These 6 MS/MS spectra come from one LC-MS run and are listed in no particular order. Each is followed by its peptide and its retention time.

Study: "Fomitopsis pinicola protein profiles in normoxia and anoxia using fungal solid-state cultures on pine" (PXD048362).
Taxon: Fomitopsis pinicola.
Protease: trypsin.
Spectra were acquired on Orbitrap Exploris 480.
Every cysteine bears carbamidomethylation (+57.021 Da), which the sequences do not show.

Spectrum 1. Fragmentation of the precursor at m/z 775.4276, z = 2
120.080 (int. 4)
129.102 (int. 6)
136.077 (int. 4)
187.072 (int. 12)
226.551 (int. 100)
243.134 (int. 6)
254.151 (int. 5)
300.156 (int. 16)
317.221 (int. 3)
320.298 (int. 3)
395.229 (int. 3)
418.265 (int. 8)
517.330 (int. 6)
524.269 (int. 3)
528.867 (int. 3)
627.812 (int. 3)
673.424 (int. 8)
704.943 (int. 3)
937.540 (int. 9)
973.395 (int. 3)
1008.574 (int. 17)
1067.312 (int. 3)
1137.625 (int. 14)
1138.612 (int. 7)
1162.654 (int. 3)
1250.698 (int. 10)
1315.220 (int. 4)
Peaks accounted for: 317.221 y3 +GLK | 418.265 y4 +T | 517.330 y5 +V | 673.424 y7 +GV | 937.540 y9 +YT | 1008.574 y10 +A | 1137.625 y11 +E | 1250.698 y12 +L | 187.072 b2 +EG | 300.156 b3 +I | 129.102 y1-H2O | 395.229 b4-H2O | 524.269 b5-H2O | 243.134 LE internal | 136.077 imm Y
Suggested sequence: EGILEAYTGVVTGLK
ID confidence: 99%
Retention time: 87.8 min

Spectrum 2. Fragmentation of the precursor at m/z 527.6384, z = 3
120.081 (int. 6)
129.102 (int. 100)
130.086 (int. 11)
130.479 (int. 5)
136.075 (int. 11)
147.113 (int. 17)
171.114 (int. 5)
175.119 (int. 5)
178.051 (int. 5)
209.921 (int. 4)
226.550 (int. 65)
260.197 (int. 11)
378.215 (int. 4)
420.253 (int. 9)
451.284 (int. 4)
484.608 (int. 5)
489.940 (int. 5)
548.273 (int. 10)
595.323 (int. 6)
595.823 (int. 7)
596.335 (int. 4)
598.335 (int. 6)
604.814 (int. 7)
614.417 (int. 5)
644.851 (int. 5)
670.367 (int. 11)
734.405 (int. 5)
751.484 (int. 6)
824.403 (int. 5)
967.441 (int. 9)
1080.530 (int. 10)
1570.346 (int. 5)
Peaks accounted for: 147.113 y1 +K | 260.197 y2 +I | 614.417 y5 +IQI | 751.484 y6 +H | 598.335 y10²⁺ | 670.367 y12²⁺ +GS | 734.405 y13²⁺ +K | 489.940 y13³⁺ | 604.814 b11²⁺ | 129.102 y1-H2O | 130.086 y1-NH3 | 595.823 b11-H2O²⁺
Suggested sequence: LKGSTDLDHIQIIK
ID confidence: 99%
Retention time: 40.1 min

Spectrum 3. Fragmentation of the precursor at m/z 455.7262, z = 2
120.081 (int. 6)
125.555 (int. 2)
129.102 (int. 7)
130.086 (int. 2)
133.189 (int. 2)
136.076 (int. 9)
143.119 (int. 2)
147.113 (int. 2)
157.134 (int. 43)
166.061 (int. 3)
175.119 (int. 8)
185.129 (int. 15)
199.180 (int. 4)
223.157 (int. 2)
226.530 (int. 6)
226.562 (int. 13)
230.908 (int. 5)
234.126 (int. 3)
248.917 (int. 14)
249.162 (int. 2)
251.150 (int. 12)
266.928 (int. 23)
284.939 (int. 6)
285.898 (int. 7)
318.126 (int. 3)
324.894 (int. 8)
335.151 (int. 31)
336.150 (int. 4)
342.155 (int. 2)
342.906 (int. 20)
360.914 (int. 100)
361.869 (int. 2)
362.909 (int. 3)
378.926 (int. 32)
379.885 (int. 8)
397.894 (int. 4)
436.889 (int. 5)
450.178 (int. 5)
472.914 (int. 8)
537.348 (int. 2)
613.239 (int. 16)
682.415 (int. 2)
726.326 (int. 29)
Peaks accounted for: 175.119 y1 +R | 335.151 y2 +C | 450.178 y3 +D | 613.239 y4 +Y | 726.326 y5 +L | 185.129 b2 +AI | 318.126 y2-NH3 | 157.134 a2 | 136.076 imm Y
Suggested sequence: AILYDCR
ID confidence: 99%
Retention time: 28.6 min

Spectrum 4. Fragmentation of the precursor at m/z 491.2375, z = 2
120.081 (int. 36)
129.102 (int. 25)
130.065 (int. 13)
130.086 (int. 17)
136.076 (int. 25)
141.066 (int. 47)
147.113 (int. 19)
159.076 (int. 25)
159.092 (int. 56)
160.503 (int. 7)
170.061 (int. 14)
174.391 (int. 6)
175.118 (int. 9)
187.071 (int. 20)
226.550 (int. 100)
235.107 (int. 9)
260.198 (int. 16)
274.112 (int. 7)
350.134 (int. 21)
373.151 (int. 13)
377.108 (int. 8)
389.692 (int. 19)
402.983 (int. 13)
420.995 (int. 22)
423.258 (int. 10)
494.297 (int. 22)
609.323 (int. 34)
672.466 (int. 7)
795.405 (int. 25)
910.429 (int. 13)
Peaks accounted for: 147.113 y1 +K | 260.198 y2 +L | 423.258 y3 +Y | 494.297 y4 +A | 609.323 y5 +D | 795.405 y6 +W | 910.429 y7 +D | 187.071 b2 +AD | 373.151 b3 +W | 129.102 y1-H2O | 130.086 y1-NH3 | 389.692 y6-NH3²⁺ | 159.076 a2 | 235.107 AY internal | 350.134 DAY internal | 136.076 imm Y | 159.092 imm W
Suggested sequence: ADWDAYLK
ID confidence: 99%
Retention time: 62.0 min

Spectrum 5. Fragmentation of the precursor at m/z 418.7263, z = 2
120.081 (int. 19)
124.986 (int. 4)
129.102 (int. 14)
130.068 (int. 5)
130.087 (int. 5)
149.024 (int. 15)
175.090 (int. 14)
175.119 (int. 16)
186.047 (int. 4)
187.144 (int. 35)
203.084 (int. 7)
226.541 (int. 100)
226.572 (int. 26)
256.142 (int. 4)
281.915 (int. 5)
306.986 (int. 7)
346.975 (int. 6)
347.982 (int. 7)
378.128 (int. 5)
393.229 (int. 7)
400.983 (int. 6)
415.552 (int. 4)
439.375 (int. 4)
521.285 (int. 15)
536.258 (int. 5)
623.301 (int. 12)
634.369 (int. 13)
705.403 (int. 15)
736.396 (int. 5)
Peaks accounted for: 175.119 y1 +R | 393.229 y3 +FA | 521.285 y4 +Q | 634.369 y5 +L | 705.403 y6 +A | 203.084 b2 +MA | 175.090 a2 | 120.081 imm F
Suggested sequence: MALQFAR
ID confidence: 99%
Retention time: 42.5 min

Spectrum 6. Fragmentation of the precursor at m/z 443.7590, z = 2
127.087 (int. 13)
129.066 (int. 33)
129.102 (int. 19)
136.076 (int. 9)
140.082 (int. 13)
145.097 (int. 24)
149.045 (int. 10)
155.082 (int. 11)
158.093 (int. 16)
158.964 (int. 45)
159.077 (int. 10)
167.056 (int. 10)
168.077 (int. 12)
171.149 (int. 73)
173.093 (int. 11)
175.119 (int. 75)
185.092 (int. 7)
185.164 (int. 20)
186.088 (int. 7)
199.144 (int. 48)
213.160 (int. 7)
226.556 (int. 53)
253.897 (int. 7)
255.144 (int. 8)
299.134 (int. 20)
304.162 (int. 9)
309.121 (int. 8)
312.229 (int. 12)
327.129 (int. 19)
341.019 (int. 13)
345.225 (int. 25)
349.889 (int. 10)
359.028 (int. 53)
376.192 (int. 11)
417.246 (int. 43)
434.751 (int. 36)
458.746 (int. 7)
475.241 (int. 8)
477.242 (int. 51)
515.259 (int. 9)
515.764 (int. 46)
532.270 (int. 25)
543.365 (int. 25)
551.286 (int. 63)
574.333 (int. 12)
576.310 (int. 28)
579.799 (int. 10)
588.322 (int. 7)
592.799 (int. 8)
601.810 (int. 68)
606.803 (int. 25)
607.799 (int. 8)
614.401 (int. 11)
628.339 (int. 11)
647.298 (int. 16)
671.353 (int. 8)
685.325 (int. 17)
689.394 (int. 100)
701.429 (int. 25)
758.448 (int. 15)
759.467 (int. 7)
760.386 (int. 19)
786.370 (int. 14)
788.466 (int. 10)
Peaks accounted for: 175.119 y1 +R | 345.225 y3 +GL | 543.365 y5 +VV | 614.401 y6 +A | 701.429 y7 +S | 758.448 y8 +G | 186.088 b2 +QG | 168.077 b2-H2O | 327.129 b4-NH3 | 158.093 a2 | 434.751 prec-H2O²⁺
Suggested sequence: QGSAVVGLR
ID confidence: 99%
Likely interfering peptide: VVLVTGGSR/2 at m/z 444.27, with 199.144 b2 | 312.229 b3 | 376.192 y4 | 477.242 y5 | 576.310 y6 | 689.394 y7 | 788.466 y8
Retention time: 23.5 min